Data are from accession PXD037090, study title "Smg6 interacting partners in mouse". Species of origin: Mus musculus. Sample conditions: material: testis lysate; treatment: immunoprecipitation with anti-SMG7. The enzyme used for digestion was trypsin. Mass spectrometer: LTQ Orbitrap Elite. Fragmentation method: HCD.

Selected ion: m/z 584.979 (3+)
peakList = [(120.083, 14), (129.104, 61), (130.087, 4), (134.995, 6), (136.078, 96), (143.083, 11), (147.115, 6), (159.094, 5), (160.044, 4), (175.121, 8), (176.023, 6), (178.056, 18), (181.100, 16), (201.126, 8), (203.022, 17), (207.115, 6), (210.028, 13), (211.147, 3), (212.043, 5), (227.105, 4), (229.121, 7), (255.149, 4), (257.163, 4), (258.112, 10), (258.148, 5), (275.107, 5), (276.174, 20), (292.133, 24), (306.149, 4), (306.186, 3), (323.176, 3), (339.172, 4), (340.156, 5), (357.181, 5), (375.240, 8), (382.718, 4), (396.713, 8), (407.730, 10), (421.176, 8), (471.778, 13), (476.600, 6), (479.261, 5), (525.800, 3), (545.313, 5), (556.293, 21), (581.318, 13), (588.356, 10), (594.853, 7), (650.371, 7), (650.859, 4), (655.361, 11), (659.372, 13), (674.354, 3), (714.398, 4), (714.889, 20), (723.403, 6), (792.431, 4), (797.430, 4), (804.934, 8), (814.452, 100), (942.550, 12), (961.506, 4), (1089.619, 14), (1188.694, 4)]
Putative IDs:
  NRGLDVHIQQWMQK (highly likely, 90%)
Monoisotopic mass: 1751.8890 Da
Protein: RIKEN cDNA 4930407I10 gene (4930407I10Rik, D3Z5T8)
Taxon: Mus musculus
Measured neutral mass: 1751.915 Da
Order not fixed by the main ion series: N1-D5, I8-Q10, M12-Q13
Annotation: 129.10 = y1-H2O; 130.09 = y1-NH3; 147.12 = y1; 159.09 = imm. W; 257.16 = y2-H2O; 258.15 = y2-NH3; 396.71 = b7++; 556.29 = b5; 581.32 = b10++; 655.36 = b6; 674.35 = b11++; 792.43 = b7; 961.51 = y7